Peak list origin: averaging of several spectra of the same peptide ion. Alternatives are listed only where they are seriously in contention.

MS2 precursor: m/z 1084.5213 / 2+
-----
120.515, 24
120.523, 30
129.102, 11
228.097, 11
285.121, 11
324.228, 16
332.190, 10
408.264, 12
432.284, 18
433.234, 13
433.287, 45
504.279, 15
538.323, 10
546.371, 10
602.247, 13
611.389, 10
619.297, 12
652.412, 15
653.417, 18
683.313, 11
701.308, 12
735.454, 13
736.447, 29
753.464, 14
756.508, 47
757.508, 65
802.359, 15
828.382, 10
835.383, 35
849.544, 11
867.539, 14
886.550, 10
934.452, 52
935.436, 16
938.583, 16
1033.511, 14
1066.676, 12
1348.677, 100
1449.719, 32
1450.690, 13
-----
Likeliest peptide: TSGTGSEVTPFAVVTDDATGQK (fairly high, 90%)
Mods: none; Formula: C91H146N24O37; Matched intensity: 41%; Bonds covered: 9 of 21; Protein match: Bifunctional aldehyde-alcohol dehydrogenase AdhE (adhE, P0A9Q7); Residues: 598-619; Order taken from the database: T1-V8, P10-A12, T15-D16, G20-K22
Marked peaks: [(332.190, "y3"), (433.234, "y4"), (504.279, "y5"), (619.297, "y6"), (835.383, "y8"), (934.452, "y9"), (1033.511, "y10"), (1348.677, "y13"), (1449.719, "y14"), (129.102, "y1-18"), (228.097, "b3-18"), (602.247, "b7-18"), (701.308, "b8-18"), (802.359, "b9-18")]

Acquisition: Sample species: Escherichia coli. Ions fragmented via HCD.